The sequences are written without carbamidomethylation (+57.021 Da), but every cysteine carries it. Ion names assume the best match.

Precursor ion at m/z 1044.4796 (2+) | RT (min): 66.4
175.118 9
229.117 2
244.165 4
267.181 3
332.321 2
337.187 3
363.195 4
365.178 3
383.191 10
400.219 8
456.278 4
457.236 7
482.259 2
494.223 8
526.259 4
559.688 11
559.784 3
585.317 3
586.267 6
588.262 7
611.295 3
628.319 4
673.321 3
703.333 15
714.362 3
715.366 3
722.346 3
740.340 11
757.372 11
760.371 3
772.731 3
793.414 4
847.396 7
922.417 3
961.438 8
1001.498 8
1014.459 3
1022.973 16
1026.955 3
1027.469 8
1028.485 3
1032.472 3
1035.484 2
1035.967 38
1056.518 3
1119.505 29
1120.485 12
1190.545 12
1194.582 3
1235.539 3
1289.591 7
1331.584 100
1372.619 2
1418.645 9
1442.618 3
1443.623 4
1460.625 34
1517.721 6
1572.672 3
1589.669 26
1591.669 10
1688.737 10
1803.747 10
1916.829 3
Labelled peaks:
175.118	y1
229.117	int LD
267.181	b2-H2O
363.195	y3
383.191	b3-NH3
400.219	b3
482.259	b4-NH3
526.259	y4
611.295	b5-NH3
673.321	y5
740.340	b6-NH3
757.372	b6
760.371	y6
847.396	y7
961.438	y8
1014.459	y9-H2O
1032.472	y9
1035.484	p-H2O^2
1035.967	p-NH3^2
1119.505	y10
1331.584	y12
1442.618	y13-H2O
1443.623	y13-H2O M+1
1460.625	y13
1589.669	y14
1688.737	y15
1803.747	y16
1916.829	y17
Sequence: [+43.0058]-KLDVEEPDSANSSFYSTR
Estimated probability: 99%
Modified residues: carbamylation on the N-terminus; Chemical formula: C88H134N24O35; Monoisotopic mass: 2086.9443 Da; Cleavages seen: 15 of 17; From protein: Nuclear mitotic apparatus protein 1 (NUMA1, Q14980); Residues the ladder does not order: P7-D8, S16-T17

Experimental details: The sample material stems from Homo sapiens. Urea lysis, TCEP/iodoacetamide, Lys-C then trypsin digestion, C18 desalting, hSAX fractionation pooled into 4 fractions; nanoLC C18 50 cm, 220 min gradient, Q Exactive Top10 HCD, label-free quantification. Conditions of this sample: strain: NB4; material: cells; medium: RPMI-1640; method: label-free nanoLC-MS/MS, Q Exactive, Top10 HCD. The protease used was trypsin. Ions fragmented via HCD.